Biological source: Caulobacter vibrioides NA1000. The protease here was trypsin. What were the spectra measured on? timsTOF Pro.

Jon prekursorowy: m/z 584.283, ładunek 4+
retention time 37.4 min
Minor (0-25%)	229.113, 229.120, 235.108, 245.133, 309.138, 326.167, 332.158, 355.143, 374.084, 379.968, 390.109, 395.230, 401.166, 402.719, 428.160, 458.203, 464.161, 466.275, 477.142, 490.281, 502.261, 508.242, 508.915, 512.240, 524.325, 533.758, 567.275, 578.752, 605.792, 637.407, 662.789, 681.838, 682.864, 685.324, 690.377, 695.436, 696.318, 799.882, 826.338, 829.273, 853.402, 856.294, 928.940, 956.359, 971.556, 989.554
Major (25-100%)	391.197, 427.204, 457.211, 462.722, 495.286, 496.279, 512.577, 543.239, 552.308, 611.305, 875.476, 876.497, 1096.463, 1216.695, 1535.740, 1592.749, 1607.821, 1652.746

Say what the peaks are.
524.325 → y4
395.230 → y6²⁺
876.497 → y7
989.554 → y8
495.286 → y8²⁺
552.308 → y9²⁺
1216.695 → y10
690.377 → y11²⁺
245.133 → b2
332.158 → b3
971.556 → y8-H2O
390.109 → internal C[+57.0215]ND
391.197 → internal YLN
477.142 → internal SC[+57.0215]ND

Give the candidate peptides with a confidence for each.
MISFSC[+57.0215]NDYLNLSQHHLVR, secure, 99%